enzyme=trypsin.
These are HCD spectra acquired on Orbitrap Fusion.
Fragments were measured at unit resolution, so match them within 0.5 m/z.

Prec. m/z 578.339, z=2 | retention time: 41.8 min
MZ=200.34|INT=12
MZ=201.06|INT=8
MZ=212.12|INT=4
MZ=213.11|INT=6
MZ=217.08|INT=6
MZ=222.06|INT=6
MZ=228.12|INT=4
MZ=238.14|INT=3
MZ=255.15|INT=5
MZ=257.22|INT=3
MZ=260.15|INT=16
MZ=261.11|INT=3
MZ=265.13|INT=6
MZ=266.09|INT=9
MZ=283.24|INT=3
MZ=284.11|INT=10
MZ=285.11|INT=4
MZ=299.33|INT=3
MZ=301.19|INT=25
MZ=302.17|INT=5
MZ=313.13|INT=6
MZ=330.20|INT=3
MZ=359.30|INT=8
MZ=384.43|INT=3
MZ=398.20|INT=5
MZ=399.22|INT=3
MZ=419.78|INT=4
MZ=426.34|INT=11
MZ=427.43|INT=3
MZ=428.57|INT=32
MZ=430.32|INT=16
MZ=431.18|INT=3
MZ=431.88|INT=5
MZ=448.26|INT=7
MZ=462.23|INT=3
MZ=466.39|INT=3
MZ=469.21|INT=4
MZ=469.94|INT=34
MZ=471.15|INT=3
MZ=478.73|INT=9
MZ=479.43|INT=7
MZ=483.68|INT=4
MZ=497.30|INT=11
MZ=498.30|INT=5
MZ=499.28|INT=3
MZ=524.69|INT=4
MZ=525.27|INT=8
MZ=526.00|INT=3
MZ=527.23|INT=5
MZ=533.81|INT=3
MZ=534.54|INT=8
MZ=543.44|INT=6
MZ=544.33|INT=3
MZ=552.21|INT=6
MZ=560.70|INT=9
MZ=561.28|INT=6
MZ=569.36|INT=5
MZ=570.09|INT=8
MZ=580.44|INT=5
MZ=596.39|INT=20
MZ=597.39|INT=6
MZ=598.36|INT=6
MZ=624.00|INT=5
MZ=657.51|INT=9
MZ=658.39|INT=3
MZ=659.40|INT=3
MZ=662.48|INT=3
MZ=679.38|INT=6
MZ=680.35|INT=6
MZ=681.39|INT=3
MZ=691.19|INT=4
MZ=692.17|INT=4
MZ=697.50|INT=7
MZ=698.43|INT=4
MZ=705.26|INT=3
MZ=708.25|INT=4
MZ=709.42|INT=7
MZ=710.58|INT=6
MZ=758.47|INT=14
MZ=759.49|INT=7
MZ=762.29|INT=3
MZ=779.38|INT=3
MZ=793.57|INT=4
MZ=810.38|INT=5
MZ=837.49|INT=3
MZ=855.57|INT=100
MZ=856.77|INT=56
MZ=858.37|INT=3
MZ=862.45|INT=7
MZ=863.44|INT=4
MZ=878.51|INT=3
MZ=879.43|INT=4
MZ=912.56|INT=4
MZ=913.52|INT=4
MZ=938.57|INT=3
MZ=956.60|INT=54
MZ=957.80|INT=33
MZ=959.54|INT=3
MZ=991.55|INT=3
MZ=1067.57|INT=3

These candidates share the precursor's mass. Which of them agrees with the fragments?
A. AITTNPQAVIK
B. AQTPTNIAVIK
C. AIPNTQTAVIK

B
b and y ions with a match: 4 for A, 14 for B and 7 for C.

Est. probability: 99%
Fragment annotation: y2 260.15, y3 359.30, y4 430.32, y5 543.44, y6 657.51, y7 758.47, y8 855.57, y8++ 428.57, y9 956.60, y9++ 478.73, b3 301.19, b4 398.20, y9-H2O 938.57, y9-H2O++ 469.94, b3-H2O 283.24, b3-NH3 284.11, b6-NH3 596.39, b7-NH3 709.42, b9-H2O 878.51, b10-H2O 991.55, y4 isotope 431.18, y5 isotope 544.33, b6-NH3 isotope 597.39, y6 isotope 658.39, y7 isotope 759.49